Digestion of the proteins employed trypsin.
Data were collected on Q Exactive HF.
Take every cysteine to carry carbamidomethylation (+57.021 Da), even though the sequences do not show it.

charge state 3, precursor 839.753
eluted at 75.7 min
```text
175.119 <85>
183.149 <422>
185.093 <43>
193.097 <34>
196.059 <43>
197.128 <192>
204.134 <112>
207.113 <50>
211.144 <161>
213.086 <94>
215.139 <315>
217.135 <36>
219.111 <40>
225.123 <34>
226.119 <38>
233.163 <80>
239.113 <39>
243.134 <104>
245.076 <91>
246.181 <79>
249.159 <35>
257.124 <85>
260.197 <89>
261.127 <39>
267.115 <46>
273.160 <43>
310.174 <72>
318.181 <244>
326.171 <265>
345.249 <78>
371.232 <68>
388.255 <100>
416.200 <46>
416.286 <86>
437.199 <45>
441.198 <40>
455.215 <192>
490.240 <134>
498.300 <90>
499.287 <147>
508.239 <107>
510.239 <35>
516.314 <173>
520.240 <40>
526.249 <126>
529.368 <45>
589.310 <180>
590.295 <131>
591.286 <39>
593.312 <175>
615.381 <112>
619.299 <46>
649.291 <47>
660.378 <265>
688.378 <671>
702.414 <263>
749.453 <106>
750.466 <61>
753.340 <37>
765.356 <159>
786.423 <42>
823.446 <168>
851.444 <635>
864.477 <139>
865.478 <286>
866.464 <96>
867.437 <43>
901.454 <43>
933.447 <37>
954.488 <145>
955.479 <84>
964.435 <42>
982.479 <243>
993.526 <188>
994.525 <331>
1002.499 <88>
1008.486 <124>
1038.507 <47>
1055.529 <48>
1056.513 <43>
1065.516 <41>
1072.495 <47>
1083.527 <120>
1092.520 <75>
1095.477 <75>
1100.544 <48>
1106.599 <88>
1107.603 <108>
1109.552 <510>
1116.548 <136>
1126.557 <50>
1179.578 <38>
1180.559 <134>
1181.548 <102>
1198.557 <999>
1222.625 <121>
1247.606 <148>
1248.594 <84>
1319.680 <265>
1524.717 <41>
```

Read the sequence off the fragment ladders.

Precursor: m/z 839.753; charge: 3+; neutral mass: 2516.237 Da.

y ladder from the C-terminus, baseline water + proton = 19.018:
y2 260.197: +241.179 = a gap that may be K + L/I (this step gives no order)
y3 388.255: +128.058 = Q
y4 516.314: +128.059 = Q
y5 615.381: +99.067 = V
y6 702.414: +87.033 = S
y7 865.478: +163.064 = Y
y8 994.525: +129.047 = E
y9 1109.552: +115.027 = D
y10 1222.625: +113.073 = L/I
y11 1319.680: +97.055 = P
The whole peptide (MH+) lies 1197.56 above the last y ion, matching a gap, not read here

b ions in order from the N-terminus, measured from a proton (1.007):
b(n) 490.240: +489.233 = a gap, not read here
b(n) 589.310: +99.070 = V
b(n) 688.378: +99.068 = V
b(n) 851.444: +163.066 = Y
b(n) 982.479: +131.035 = M
b(n) 1083.527: +101.048 = T
b(n) 1198.557: +115.030 = D

Sequence with mass gaps: [489.233 Da]VVYMTDPLDEYSVQQ[241.179 Da]. L = Leu or Ile.

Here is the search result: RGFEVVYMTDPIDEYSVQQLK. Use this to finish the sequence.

RGFE weighs 489.234, for the gap of 489.233.
LK weighs 241.179, for the gap of 241.179.
Peptide mass: 2516.226 Da (calculated).

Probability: 0.99
What each peak is: 260.197 y2 +LK | 388.255 y3 +Q | 516.314 y4 +Q | 615.381 y5 +V | 702.414 y6 +S | 865.478 y7 +Y | 994.525 y8 +E | 1109.552 y9 +D | 1222.625 y10 +I | 1319.680 y11 +P | 490.240 b4 | 589.310 b5 +V | 688.378 b6 +V | 851.444 b7 +Y | 982.479 b8 +M | 1083.527 b9 +T | 1198.557 b10 +D | 371.232 y3-NH3 | 498.300 y4-H2O | 499.287 y4-NH3 | 1092.520 y9-NH3 | 1180.559 b10-H2O | 660.378 a6 | 823.446 a7 | 954.488 a8 | 1055.529 a9 | 183.149 PI-CO internal | 185.093 DP-CO internal | 211.144 PI internal | 213.086 DP internal | 245.076 DE internal | 257.124 QQ internal | 326.171 DPI internal | 441.198 DPID internal | 455.215 PIDE internal
Probable second peptide in the scan: EIETAIKSETSGYLEDGYLAVVK [z=3] - 243.134 b2 | 246.181 y2 | 345.249 y3 | 416.286 y4 | 529.368 y5 | 749.453 y7 | 864.477 y8 | 993.526 y9